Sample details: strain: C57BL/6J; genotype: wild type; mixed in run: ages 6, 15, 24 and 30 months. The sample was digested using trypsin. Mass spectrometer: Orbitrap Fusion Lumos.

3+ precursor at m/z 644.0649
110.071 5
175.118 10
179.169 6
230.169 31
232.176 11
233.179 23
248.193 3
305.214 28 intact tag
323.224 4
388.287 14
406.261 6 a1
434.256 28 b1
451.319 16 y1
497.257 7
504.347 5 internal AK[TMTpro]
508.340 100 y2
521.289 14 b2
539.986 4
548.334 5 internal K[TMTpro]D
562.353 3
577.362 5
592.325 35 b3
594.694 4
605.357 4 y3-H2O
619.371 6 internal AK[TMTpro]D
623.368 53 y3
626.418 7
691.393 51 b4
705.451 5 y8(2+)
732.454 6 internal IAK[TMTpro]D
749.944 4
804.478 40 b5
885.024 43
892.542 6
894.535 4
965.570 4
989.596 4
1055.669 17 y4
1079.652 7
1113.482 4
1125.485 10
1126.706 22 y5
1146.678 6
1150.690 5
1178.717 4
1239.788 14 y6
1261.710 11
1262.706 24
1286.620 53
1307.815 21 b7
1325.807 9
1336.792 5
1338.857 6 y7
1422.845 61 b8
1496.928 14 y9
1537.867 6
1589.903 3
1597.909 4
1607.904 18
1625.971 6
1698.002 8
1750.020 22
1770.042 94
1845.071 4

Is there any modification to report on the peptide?
Yes, it carries a TMTpro tag on the N-terminus, a TMTpro tag on K7 and a TMTpro tag on K10.

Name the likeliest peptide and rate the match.
[TMTpro]-ESAVIAK[TMTpro]DGK[TMTpro] (0.99)

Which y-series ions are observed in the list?
y1, y2, y3, y4, y5, y6, y7, y8 and y9.

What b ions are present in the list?
b1, b2, b3, b4, b5, b7 and b8.

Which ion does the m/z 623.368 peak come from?
The ion y3 gives the peak at m/z 623.368; it corresponds to the last 3 residues (DGK), charge 1+.

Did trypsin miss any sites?
Total missed: 1 (after K7).